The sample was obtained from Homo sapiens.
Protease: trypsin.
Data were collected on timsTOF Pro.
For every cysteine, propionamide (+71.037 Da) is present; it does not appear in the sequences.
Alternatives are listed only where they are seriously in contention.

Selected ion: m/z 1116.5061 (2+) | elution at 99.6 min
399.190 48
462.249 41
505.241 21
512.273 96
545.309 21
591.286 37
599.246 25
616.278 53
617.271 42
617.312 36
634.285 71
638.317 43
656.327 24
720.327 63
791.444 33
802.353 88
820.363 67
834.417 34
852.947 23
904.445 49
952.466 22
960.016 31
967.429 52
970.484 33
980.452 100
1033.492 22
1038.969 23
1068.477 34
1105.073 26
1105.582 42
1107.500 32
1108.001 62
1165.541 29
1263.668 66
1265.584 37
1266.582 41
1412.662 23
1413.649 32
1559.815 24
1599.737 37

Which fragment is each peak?
462.249 y3; 591.286 y4; 720.327 y5; 904.445 y7; 1033.492 y8; 1265.584 y10; 1412.662 y11; 980.452 y15++; 634.285 b6; 820.363 b7; 967.429 b8; 1068.477 b9; 616.278 b6-H2O; 802.353 b7-H2O; 1107.500 precursor-H2O++; 1108.001 precursor-NH3++; 1266.582 y10 13C

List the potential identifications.
#1 ASNPYTWFTMEALEETWR (0.99)

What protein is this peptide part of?
Spectrin alpha chain, non-erythrocytic 1 (SPTAN1, Q13813), residues 2163 to 2180.